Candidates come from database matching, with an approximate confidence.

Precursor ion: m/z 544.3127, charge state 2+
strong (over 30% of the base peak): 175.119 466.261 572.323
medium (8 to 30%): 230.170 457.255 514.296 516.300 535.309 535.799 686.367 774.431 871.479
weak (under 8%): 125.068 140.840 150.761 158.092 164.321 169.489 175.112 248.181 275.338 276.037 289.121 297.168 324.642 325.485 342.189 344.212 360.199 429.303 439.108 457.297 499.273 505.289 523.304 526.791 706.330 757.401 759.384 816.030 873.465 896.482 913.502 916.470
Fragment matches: 175.119 -> y1 +R, 516.300 -> y4 +NAR, 344.212 -> b2 +[+229.1629]-GG, 457.297 -> b3 +L, 572.323 -> b4 +D, 686.367 -> b5 +N, 757.401 -> b6 +A, 913.502 -> b7 +R, 457.255 -> b7(2+), 158.092 -> y1-NH3, 499.273 -> y4-NH3, 896.482 -> b7-NH3, 429.303 -> a3, 535.309 -> precursor-H2O(2+), 535.799 -> precursor-NH3(2+), 342.189 -> int(NAR), 230.170 -> whole tag
Ranked matches:
1) [+229.1629]-GGLDNARR: 95%
PTMs: a TMT 6/10/11-plex tag on the N-terminus; Chemical formula: C41[13C]4H79N16[15N]O14; Monoisotopic mass: 1086.6097 Da; Share of listed intensity explained: 60%; Backbone bonds with an ion: 6 of 7; From protein: Glutamine synthetase (GLUL, P15104); Position in protein: 292-299; Organism: Homo sapiens; Precursor neutral mass: 1086.611 Da; Stretches of unproven order: G1-G2

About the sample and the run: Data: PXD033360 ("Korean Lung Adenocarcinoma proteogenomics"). Species: Homo sapiens. Sample details: material: lung tissue; clinical group: never-smoker lung adenocarcinoma without EGFR or ALK alteration; extract: tryptic peptides, high-pH reversed-phase fraction, global proteome; fraction: 5. Protein cleavage by trypsin. Recorded with HCD fragmentation (instrument: Q Exactive).